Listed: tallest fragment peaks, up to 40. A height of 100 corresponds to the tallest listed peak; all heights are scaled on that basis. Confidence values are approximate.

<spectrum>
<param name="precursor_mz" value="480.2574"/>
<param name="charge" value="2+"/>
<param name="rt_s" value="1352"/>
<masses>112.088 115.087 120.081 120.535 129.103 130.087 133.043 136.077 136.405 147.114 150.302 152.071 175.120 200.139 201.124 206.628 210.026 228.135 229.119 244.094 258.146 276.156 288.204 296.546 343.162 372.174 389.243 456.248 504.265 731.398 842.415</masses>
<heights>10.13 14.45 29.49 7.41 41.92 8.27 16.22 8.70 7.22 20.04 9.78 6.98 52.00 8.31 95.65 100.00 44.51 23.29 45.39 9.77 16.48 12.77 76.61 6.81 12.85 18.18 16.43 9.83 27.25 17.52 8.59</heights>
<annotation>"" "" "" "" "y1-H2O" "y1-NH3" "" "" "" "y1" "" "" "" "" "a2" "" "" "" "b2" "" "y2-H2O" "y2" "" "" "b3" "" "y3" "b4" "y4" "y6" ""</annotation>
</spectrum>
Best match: VENLDLEK (firm)
Mods: none
Elemental formula: C41H70N10O16
Mass error: +3.2 ppm
Precursor neutral mass: 958.500 Da

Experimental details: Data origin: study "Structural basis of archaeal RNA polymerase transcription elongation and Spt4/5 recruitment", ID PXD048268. The sample originates from Pyrococcus furiosus. His-tag pulldown on MagneHis beads from lysed cells, acetone precipitation, SDS-PAGE with 23 gel slices, in-gel trypsin digestion, C18 nanoLC, Q Exactive HF DDA Top30; Mascot-merged results per lane. Enzyme: trypsin. Measurements were performed with Q Exactive HF as the instrument.